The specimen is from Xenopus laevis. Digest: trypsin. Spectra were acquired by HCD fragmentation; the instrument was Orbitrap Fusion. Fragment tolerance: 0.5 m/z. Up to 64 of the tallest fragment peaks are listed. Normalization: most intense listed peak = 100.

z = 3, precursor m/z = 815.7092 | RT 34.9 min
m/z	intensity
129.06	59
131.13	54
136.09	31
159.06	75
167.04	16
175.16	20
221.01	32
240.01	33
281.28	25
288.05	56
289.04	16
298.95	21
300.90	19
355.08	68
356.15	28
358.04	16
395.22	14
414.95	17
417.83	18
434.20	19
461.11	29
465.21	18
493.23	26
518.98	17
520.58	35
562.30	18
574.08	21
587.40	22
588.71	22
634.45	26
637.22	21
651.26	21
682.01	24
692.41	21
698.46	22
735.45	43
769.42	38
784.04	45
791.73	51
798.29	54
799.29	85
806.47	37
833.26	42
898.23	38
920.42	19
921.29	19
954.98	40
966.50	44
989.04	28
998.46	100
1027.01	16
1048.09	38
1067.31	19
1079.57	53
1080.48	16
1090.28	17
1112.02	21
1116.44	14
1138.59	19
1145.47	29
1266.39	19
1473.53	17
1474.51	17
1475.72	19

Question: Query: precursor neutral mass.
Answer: The expression (m/z − 1.00728) × 3 evaluates to 2444.106 Da.

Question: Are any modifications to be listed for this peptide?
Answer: Affirmative: oxidation on M13.

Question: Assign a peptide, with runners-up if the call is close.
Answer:
#1 SAEYSIEKPMEIM(ox)DQDKQMR (prob. 0.85)
#2 SAEYSIEKPM(ox)EIMDQDKQMR (prob. 0.10)

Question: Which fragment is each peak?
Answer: y1 175.16; y3 434.20; y4 562.30; y7 920.42; y8 1067.31; y12(2+) 769.42; y13(2+) 833.26; y14(2+) 898.23; y16(2+) 998.46; y17(2+) 1079.57; b2 159.06; b3 288.05; b6 651.26; y16-18(2+) 989.04; a2 131.13; immonium Y 136.09